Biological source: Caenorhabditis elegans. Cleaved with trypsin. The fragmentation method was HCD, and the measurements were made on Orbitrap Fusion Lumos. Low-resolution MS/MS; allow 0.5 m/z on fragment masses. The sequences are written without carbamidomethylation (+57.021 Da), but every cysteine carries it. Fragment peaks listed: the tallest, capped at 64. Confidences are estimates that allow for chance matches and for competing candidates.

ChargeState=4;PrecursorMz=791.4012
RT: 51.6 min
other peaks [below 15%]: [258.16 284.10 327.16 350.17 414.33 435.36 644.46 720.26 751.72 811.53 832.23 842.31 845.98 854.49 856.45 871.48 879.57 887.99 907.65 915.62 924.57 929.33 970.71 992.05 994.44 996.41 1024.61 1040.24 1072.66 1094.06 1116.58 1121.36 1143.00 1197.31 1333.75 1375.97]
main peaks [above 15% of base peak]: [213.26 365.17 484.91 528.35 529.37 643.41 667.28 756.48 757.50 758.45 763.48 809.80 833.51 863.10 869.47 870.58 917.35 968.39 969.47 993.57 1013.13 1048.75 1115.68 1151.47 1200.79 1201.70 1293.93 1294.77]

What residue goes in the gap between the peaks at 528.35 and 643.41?
The difference is 115.06, which corresponds to aspartate (D), residue mass 115.03.

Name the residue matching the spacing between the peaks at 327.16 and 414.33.
The interval measures 87.17 and matches serine (S), residue mass 87.03.

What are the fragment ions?
y2 284.10, y4 528.35, y5 643.41, y6 756.48, y7 869.47, y7 2+ 435.36, y8 2+ 484.91, y16 2+ 993.57, y18 2+ 1115.68, y19 2+ 1151.47, y20 2+ 1200.79, y21 2+ 1293.93, y21 3+ 863.10, y22 3+ 917.35, b2 213.26, b3 327.16, b4 414.33, b6 763.48, b17 2+ 1048.75, b8-H2O 915.62, y4 isotope 529.37, y5 isotope 644.46, y6 isotope 757.50, y7 isotope 870.58

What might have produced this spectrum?
VLNSYWVAEDSTYKFYEVVLIDPFHK (confidence 99%)

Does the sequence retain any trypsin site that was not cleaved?
The chain stayed uncut after K14, which makes 1.